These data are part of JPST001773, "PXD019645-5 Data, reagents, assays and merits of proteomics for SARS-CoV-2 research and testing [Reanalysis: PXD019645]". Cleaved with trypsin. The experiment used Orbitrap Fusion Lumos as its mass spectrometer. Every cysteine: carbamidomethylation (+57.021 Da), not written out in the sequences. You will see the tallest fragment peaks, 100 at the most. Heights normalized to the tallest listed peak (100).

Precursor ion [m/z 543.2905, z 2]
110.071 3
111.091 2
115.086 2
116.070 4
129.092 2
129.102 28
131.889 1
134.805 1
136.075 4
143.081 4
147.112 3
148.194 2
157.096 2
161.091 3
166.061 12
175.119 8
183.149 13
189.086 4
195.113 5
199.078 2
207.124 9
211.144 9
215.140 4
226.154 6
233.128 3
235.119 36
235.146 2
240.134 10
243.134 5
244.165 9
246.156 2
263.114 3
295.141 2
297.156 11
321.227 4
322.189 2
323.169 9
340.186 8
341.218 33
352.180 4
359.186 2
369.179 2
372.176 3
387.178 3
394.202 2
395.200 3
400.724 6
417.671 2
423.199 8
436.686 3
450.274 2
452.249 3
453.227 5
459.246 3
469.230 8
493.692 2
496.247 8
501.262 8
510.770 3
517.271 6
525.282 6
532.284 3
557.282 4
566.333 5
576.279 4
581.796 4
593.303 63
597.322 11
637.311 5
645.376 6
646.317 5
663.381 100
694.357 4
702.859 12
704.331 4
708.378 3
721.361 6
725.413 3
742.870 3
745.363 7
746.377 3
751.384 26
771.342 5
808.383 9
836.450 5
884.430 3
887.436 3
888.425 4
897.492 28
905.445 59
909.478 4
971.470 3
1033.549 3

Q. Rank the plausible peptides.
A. {"STPHPPQPPK": "99%"}

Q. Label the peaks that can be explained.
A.
110.071 → Imm-H
129.102 → y_1-H2O
147.112 → y_1
161.091 → a_2
189.086 → b_2
226.154 → y_2-H2O
244.165 → y_2
323.169 → PPQ internal
341.218 → y_3
395.200 → a_4
400.724 → y_7++
423.199 → b_4
452.249 → y_4-NH3
557.282 → PHPPQ internal
566.333 → y_5
663.381 → y_6
745.363 → b_7
897.492 → y_8